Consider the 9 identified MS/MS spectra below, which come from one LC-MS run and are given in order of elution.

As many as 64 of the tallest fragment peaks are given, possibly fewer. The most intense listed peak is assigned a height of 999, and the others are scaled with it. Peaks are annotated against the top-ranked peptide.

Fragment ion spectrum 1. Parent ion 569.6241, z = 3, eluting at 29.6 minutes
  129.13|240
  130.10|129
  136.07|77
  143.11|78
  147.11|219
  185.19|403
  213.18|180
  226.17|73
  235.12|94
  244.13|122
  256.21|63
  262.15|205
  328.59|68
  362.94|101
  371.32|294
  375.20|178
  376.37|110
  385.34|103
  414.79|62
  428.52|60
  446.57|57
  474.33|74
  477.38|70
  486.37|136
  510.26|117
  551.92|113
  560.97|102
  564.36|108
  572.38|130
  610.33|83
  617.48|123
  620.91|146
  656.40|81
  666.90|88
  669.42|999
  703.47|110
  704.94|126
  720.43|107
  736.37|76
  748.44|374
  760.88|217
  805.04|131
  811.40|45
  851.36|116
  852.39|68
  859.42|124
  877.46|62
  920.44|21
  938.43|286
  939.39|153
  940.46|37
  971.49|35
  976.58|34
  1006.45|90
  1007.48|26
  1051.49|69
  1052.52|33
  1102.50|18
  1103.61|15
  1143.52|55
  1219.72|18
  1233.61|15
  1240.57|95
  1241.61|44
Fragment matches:
147.11	y1
262.15	y2
375.20	y3
474.33	y4
736.37	y6
851.36	y7
938.43	y8
1051.49	y9
136.07	b2++
656.40	b5
328.59	b5++
385.34	b6++
971.49	b8
486.37	b8++
1102.50	b9
551.92	b9++
1233.61	b10
617.48	b10++
666.90	b11++
244.13	y2-H2O
920.44	y8-H2O
510.26	b4-H2O
477.38	b8-H2O++
371.32	a3
129.13	a1 or y1-H2O
852.39	y7 isotope
939.39	y8 isotope
1052.52	y9 isotope
1103.61	b9 isotope
Ranking:
  RNKEQLSDMMVLDK (confidence 99%)
Modifications: none
Chemical formula: C70H123N21O24S2
Explained intensity: 41%
Organism: Homo sapiens

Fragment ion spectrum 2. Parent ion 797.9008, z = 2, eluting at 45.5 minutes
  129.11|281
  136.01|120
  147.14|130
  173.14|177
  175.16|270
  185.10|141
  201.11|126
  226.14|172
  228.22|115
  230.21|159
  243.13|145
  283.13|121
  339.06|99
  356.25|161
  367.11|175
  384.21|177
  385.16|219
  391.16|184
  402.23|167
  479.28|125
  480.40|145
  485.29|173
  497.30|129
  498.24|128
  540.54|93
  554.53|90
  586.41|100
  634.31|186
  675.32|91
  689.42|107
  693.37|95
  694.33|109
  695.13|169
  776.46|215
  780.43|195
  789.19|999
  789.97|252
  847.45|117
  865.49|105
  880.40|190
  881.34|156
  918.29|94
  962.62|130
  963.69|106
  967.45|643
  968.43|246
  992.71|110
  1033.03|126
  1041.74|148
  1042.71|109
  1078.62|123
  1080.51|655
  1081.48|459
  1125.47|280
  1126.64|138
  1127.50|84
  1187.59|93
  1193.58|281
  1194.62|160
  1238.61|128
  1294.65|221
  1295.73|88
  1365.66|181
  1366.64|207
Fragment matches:
175.16	y1
391.16	y3
634.31	y5
880.40	y7
967.45	y8
1080.51	y9
1193.58	y10
1294.65	y11
1365.66	y12
230.21	b2
402.23	b4
283.13	b3-H2O
384.21	b4-H2O
385.16	b4-NH3
497.30	b5-H2O
1187.59	b11-NH3
789.19	prec-H2O++
968.43	y8 isotope
1081.48	y9 isotope
1194.62	y10 isotope
1295.73	y11 isotope
Ranking:
  QTATILSMDKDCLR (confidence 90%)
Organism: Homo sapiens

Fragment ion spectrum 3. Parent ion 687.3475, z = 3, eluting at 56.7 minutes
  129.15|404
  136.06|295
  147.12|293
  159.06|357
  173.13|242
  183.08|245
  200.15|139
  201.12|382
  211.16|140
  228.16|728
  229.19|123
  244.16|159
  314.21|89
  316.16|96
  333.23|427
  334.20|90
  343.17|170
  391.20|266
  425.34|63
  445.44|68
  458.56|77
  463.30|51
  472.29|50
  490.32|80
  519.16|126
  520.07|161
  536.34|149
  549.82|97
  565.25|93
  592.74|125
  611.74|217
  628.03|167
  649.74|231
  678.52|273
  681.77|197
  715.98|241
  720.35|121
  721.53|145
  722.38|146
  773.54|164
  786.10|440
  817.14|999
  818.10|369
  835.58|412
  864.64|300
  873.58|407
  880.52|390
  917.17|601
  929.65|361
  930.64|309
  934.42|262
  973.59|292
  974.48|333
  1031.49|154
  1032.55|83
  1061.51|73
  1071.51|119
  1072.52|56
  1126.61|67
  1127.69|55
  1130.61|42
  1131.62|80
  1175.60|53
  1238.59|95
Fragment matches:
147.12	y1
333.23	y2
565.25	y4
934.42	y7
1071.51	y8
536.34	y8++
592.74	y9++
786.10	y12++
835.58	y13++
917.17	y14++
611.74	y14+++
649.74	y15+++
228.16	b2
391.20	b3
490.32	b4
1126.61	b9
628.03	b10++
864.64	b14++
129.15	y1-H2O
316.16	y2-NH3
211.16	b2-NH3
472.29	b4-H2O
200.15	a2
136.06	Imm-Y
159.06	Imm-W
1072.52	y8 isotope
1127.69	b9 isotope
Ranking:
  LNYVKEELHQLQCEWK (confidence 90%)
Organism: Homo sapiens

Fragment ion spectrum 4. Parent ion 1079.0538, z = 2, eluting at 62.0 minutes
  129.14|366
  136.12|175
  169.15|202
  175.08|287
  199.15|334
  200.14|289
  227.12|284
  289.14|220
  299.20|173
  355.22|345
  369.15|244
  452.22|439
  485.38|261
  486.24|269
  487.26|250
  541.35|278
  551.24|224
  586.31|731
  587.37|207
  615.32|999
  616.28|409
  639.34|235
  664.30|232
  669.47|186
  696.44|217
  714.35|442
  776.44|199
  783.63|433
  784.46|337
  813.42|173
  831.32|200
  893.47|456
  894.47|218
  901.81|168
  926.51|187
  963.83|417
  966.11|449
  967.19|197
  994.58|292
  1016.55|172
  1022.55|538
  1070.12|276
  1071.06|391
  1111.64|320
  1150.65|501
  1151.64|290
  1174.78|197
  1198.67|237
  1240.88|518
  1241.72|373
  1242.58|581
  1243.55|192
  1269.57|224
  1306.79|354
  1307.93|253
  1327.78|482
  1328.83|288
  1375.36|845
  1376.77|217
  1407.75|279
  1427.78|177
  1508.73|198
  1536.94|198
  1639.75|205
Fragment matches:
175.08	y1
289.14	y3
452.22	y4
551.24	y5
664.30	y6
893.47	y9
1022.55	y10
1150.65	y11
1306.79	y13
1407.75	y14
1536.94	y15
1639.75	y16
966.11	y18++
227.12	b2
355.22	b3
199.15	a2
1070.12	prec-H2O++
136.12	Imm-Y
894.47	y9 isotope
1151.64	y11 isotope
1307.93	y13 isotope
Ranking:
  LLQYCETGVKEGATLVYGGR (confidence 90%)
Organism: Homo sapiens

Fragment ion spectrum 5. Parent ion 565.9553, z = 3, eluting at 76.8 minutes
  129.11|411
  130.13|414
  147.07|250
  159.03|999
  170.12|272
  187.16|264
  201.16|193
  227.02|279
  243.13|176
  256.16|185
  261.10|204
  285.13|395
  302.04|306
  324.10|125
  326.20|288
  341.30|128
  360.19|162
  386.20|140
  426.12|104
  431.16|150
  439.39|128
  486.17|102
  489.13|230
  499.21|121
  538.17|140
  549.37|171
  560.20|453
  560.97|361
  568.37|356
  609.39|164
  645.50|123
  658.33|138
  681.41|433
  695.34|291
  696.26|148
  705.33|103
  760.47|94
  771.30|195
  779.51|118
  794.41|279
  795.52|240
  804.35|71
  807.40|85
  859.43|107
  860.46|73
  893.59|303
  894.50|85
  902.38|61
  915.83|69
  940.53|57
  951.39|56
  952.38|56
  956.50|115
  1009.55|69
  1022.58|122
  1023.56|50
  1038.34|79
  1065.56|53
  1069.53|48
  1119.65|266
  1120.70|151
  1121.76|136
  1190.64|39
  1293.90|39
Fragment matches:
147.07	y1
261.10	y3
360.19	y4
431.16	y5
568.37	y6
285.13	y6++
681.41	y7
341.30	y7++
794.41	y8
893.59	y9
1022.58	y10
1119.65	y11
1190.64	y12
302.04	b2
902.38	b8
129.11	y1-H2O
187.16	y2-NH3
243.13	y3-H2O
499.21	b9-H2O++
159.03	Imm-W
894.50	y9 isotope
1023.56	y10 isotope
1120.70	y11 isotope
Ranking:
  WDTCAPEVILHAVGGK (confidence 90%)
Organism: Homo sapiens

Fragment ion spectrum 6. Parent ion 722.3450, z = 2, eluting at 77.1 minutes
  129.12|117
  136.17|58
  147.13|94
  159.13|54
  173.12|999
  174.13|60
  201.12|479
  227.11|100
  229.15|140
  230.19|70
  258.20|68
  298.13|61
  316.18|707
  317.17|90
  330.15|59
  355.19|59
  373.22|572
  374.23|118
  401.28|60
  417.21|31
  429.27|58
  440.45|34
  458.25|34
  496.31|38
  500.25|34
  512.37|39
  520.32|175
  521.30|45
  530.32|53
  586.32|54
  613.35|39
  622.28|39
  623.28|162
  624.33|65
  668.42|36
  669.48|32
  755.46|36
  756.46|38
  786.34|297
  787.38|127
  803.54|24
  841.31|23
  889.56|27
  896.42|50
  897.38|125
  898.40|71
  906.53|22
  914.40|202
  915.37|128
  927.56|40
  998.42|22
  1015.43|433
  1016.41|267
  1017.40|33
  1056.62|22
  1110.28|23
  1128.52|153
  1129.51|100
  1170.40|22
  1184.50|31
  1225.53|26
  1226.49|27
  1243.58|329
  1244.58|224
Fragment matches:
147.13	y1
373.22	y3
520.32	y4
623.28	y5
786.34	y6
914.40	y7
1015.43	y8
1128.52	y9
1243.58	y10
622.28	y10++
201.12	b2
316.18	b3
429.27	b4
530.32	b5
129.12	y1-H2O
258.20	y2-H2O
355.19	y3-H2O
897.38	y7-NH3
998.42	y8-NH3
1225.53	y10-H2O
1226.49	y10-NH3
298.13	b3-H2O
512.37	b5-H2O
803.54	b7-H2O
906.53	b8-H2O
173.12	a2
401.28	a4
136.17	Imm-Y
374.23	y3 isotope
521.30	y4 isotope
624.33	y5 isotope
787.38	y6 isotope
898.40	y7-NH3 isotope
915.37	y7 isotope
1016.41	y8 isotope
1129.51	y9 isotope
1244.58	y10 isotope
Ranking:
  SLDLTQYCFPEK (confidence 90%)
Organism: Homo sapiens

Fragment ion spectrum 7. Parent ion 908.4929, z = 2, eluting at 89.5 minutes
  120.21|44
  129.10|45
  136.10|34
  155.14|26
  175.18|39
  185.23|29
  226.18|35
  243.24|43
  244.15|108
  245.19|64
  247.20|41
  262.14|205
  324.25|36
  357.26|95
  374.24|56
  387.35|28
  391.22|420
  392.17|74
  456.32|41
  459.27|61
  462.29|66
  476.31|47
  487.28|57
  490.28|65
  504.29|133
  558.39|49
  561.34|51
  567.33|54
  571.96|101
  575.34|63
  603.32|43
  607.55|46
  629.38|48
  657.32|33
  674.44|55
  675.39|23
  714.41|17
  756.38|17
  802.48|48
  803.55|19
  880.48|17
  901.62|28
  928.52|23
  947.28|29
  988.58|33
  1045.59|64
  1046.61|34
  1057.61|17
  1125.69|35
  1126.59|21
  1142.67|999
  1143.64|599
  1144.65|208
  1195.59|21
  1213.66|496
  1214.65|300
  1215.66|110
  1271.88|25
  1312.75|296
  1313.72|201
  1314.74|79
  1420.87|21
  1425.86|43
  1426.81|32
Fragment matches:
175.18	y1
387.35	y3
802.48	y7
901.62	y8
988.58	y9
1045.59	y10
1142.67	y11
571.96	y11++
1213.66	y12
607.55	y12++
1312.75	y13
1425.86	y14
262.14	b2
391.22	b3
504.29	b4
603.32	b5
244.15	b2-H2O
374.24	b3-NH3
487.28	b4-NH3
476.31	a4
575.34	a5
392.17	b3 isotope
803.55	y7 isotope
1046.61	y10 isotope
1143.64	y11 isotope
1214.65	y12 isotope
1313.72	y13 isotope
1426.81	y14 isotope
Ranking:
  FNEIVAPGSVQCLAVLR (confidence 90%)
Organism: Homo sapiens

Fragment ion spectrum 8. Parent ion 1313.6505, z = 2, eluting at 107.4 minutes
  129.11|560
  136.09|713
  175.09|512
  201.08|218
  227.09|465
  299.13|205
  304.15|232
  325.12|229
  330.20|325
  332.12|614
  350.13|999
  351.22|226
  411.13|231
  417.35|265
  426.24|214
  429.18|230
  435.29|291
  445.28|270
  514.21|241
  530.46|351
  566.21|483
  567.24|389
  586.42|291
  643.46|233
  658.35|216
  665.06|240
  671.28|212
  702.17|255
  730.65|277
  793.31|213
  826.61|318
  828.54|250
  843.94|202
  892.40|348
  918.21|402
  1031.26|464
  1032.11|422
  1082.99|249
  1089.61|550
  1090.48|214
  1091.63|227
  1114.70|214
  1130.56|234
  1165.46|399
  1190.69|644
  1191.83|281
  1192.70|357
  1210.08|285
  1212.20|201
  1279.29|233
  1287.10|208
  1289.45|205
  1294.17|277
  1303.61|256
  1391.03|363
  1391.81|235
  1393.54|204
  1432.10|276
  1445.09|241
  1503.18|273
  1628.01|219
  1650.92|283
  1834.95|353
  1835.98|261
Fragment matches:
175.09	y1
304.15	y2
417.35	y3
530.46	y4
643.46	y5
1089.61	y9
1190.69	y10
1303.61	y11
1650.92	y14
1834.95	y16
918.21	y16++
1031.26	y18++
350.13	b3
566.21	b5
332.12	b3-H2O
445.28	b4-H2O
435.29	a4
351.22	b3 isotope
1090.48	y9 isotope
1191.83	y10 isotope
1835.98	y16 isotope
Ranking:
  YADICPEPSPYSITGFNQILLER (confidence 90%)
Organism: Homo sapiens

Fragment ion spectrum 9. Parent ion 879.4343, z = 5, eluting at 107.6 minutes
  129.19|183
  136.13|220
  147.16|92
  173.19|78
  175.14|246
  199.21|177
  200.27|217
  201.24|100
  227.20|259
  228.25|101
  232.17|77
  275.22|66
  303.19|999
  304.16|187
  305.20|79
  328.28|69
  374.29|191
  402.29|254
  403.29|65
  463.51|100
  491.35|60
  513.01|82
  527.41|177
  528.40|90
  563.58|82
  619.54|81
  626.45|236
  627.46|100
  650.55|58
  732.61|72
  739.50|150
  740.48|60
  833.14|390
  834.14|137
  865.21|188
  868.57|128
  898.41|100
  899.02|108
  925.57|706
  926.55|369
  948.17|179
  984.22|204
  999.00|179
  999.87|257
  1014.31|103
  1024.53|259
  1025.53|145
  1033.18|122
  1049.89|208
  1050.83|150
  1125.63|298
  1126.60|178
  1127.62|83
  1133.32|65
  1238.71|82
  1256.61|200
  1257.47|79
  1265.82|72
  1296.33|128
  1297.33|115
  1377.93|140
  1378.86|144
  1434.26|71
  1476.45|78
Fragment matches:
527.41	y4
626.45	y5
739.50	y6
868.57	y7
925.57	y8
463.51	y8++
1024.53	y9
513.01	y9++
1125.63	y10
563.58	y10++
1238.71	y11
865.21	y15++
1014.31	y18++
1049.89	y19++
1265.82	y23++
303.19	b3
402.29	b4
147.16	a2
275.22	a3
374.29	a4
175.14	b2 or y1
136.13	Imm-Y
403.29	b4 isotope
627.46	y5 isotope
740.48	y6 isotope
926.55	y8 isotope
1025.53	y9 isotope
1126.60	y10 isotope
Ranking:
  ACQVPEPEERFAVDEYSDMVAVAKPMVYITVGELVNTHR (confidence 90%)
Organism: Homo sapiens

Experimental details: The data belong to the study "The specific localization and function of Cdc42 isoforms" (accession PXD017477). The sample analysed here came from Homo sapiens. The sample: strain: HEK; material: cell lysate; extract: GFP-Trap immunoprecipitation, on-bead trypsin/LysC digest; time: 2 days after transfection. Proteolysis was carried out with trypsin. Mass spectrometer: Orbitrap Fusion. Fragmentation method: HCD. Low-resolution MS/MS; allow 0.5 m/z on fragment masses.